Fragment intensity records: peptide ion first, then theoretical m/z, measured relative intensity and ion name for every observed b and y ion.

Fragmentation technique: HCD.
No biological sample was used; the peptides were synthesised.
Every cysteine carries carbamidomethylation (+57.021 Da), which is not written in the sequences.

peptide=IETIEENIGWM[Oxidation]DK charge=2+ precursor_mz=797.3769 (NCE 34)
147.113 8 y1
243.134 100 b2
262.140 13 y2
344.182 56 b3
409.175 35 y3
440.205 4 y7²⁺
457.266 3 b4
569.248 2 y9²⁺
586.308 2 b5
595.254 16 y4
652.276 59 y5
765.360 16 y6
829.394 2 b7
879.403 16 y7
1008.445 18 y8
1137.488 30 y9
1250.572 8 y10
1351.620 12 y11
1480.662 3 y12

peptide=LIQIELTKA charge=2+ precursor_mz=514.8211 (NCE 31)
218.150 21 y2
227.175 34 b2
319.198 21 y3
355.234 31 b3
432.282 14 y4
458.279 7 y8²⁺
561.324 31 y5
674.408 41 y6
802.467 100 y7
811.492 66 b7
915.551 17 y8

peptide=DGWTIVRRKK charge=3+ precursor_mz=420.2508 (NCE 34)
147.113 4 y1
173.056 5 b2
275.208 1 y2
343.743 3 y5²⁺
359.135 1 b3
400.285 12 y6²⁺
450.809 100 y7²⁺
543.848 36 y8²⁺
556.820 1 b9²⁺
572.359 20 y9²⁺

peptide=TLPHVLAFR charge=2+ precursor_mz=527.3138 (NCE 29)
215.139 5 b2
371.722 12 y6²⁺
393.224 2 y3
420.248 100 y7²⁺
476.790 2 y8²⁺
506.309 8 y4
605.377 14 y5
742.436 5 y6
839.489 21 y7

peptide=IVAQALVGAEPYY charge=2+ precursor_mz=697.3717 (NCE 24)
182.081 23 y1
213.160 4 b2
284.197 6 b3
345.145 11 y2
412.255 5 b4
442.197 100 y3
483.293 13 b5
571.240 8 y4
596.377 16 b6
695.445 23 b7
699.298 13 y6
752.466 3 b8
798.367 9 y7
823.504 10 b9
911.451 2 y8
952.546 27 b10
1110.547 2 y10
1212.662 4 b12

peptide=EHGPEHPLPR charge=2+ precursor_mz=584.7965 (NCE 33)
175.119 24 y1
267.109 77 b2
272.172 31 y2
324.130 18 b3
421.183 10 b4
423.235 7 y7²⁺
451.746 47 y8²⁺
482.309 77 y4
520.275 43 y9²⁺
550.226 4 b5
619.367 28 y5
687.284 11 b6
845.463 37 y7
897.421 6 b8
902.484 100 y8

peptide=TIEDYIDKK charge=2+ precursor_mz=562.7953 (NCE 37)
147.113 23 y1
215.139 69 b2
275.208 100 y2
333.695 2 y5²⁺
344.182 3 b3
390.235 59 y3
455.729 2 y7²⁺
459.209 5 b4
503.319 22 y4
512.271 3 y8²⁺
666.382 38 y5
781.409 29 y6
910.452 83 y7
1023.536 4 y8

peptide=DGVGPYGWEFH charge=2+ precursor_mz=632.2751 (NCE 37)
156.077 100 y1
173.056 14 b2
272.124 14 b3
303.145 50 y2
329.146 5 b4
432.188 19 y3
468.206 10 y7²⁺
496.717 2 y8²⁺
618.267 11 y4
675.289 37 y5
838.352 26 y6
935.405 9 y7
992.426 13 y8

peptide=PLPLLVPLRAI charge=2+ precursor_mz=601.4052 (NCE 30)
211.144 70 b2
308.197 6 b3
421.281 9 b4
472.324 1 y4
496.337 96 y9²⁺
534.365 9 b5
552.879 6 y10²⁺
569.377 100 y5
633.433 6 b6
668.445 49 y6
781.529 63 y7
894.614 14 y8
991.666 85 y9
1104.750 1 y10

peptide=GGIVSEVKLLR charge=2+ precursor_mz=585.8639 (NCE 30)
175.119 7 y1
228.134 52 b3
288.203 5 y2
327.203 12 b4
401.287 10 y3
414.235 5 b5
422.766 25 y7²⁺
442.266 7 b9²⁺
472.300 51 y8²⁺
528.842 10 y9²⁺
529.382 16 y4
543.277 5 b6
557.353 6 y10²⁺
628.450 20 y5
642.346 5 b7
757.493 23 y6
844.525 100 y7
883.525 4 b9
943.594 36 y8
996.609 3 b10